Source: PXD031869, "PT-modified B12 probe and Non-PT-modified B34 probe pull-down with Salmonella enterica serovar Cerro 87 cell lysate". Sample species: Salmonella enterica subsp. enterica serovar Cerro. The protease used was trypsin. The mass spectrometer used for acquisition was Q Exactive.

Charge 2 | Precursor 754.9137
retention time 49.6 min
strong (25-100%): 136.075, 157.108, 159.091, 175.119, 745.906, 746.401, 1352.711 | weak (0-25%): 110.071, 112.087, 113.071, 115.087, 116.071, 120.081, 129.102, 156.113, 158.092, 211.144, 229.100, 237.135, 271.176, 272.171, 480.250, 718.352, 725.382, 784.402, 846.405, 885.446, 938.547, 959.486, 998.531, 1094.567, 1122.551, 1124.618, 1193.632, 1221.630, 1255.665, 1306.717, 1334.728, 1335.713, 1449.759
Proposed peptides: {"RPMWFQLYVLR": "99%"}
Modifications: none; Chemical formula: C73H109N19O14S; Calculated monoisotopic mass: 1507.8122 Da; Mass error: +0.4 ppm; Share of listed intensity explained: 81%; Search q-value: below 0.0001
Interpreted peaks:
y1 175.119
y7 938.547
y8 1124.618
y9 1255.665
y10 1352.711
b5 718.352
b6 846.405
b7 959.486
b7^2 480.250
b8 1122.551
b9 1221.630
b10 1334.728
y1-H2O 157.108
y1-NH3 158.092
y2-NH3 271.176
y10-NH3 1335.713
b2-NH3 237.135
a8 1094.567
a9 1193.632
a10 1306.717
parent-H2O^2 745.906
parent-NH3^2 746.401
internal-PM 229.100
imm. R-NH3 112.087
imm. F 120.081
imm. Y 136.075
imm. W 159.091